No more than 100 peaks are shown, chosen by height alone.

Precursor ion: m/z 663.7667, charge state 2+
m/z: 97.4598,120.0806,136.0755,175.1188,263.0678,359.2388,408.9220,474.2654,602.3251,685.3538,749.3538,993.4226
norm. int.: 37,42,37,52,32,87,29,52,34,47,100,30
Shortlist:
1) ADM(ox)DEM(ox)QDALR [confident]
Modified residues: oxidation on M3 and oxidation on M6; Elemental formula: C50H83N15O23S2; Matched intensity: 67%; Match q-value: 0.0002; Protein's organism: Chlamydomonas reinhardtii; Observed mass: 1325.519 Da; Residues whose order the peaks leave open: A1-M3, D4-E5, A9-L10
Peak identities: y1 175.1188, int. DM(ox) 263.0678, y3 359.2388, y4 474.2654, y5 602.3251, y6 749.3538, y8 993.4226

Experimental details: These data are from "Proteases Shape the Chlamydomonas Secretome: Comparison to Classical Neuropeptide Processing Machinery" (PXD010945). Species of origin: Chlamydomonas reinhardtii. Experimental condition: material: soluble secretome of mating gametes; extract: SDS-PAGE gel slice, tryptic digest. Peptides were produced with trypsin as the protease. Mass spectrometer used: Orbitrap Fusion.